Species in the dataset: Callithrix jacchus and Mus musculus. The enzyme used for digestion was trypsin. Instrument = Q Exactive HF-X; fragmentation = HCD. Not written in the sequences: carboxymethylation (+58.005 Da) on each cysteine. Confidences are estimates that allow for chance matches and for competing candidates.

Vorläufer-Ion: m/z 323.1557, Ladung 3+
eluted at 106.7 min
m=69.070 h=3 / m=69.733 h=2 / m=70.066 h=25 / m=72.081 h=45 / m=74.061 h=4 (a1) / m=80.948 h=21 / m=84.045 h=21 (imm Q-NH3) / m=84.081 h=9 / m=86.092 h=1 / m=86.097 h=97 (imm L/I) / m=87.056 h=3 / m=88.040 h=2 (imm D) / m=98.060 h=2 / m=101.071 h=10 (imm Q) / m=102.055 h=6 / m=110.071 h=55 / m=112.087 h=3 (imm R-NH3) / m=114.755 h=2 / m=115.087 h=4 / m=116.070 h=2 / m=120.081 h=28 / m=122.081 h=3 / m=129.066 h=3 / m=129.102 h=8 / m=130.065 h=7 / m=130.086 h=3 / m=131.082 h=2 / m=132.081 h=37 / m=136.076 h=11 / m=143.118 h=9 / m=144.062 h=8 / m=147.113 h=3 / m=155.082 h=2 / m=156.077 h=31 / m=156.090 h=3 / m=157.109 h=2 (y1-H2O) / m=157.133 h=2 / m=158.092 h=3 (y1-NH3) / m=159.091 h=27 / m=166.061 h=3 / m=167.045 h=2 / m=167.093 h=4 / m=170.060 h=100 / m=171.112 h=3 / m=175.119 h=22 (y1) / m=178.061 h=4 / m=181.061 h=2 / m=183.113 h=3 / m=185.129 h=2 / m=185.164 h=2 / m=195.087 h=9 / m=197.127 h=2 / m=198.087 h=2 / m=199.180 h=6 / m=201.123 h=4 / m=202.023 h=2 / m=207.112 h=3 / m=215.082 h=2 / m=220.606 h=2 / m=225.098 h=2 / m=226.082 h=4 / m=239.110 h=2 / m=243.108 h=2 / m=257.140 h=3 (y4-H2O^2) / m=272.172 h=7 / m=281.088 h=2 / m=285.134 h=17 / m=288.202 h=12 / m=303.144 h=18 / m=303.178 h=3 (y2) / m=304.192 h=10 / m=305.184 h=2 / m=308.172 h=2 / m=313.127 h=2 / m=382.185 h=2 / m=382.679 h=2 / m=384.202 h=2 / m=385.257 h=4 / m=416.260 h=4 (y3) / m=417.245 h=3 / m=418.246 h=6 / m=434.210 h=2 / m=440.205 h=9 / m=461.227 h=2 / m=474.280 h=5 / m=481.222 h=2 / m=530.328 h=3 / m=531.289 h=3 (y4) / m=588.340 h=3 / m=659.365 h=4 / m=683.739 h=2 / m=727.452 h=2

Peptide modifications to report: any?
Yes, as follows: oxidation on M4.

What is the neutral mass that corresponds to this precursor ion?
(m/z − 1.00728) × 3 = 966.445 Da.

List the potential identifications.
#1 TTSM(ox)DIQR (0.90)

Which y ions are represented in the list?
y1, y2, y3 and y4.

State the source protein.
Dynein axonemal heavy chain 10 (DNAH10, A0A8I4A4D9, Callithrix jacchus), residues 2607 to 2614.

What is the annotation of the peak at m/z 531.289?
Assignment for m/z 531.289: y4, i.e. the last 4 residues (DIQR), charge 1+.

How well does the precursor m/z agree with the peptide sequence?
Against the calculated m/z of 323.1553, the error is +1.3 ppm.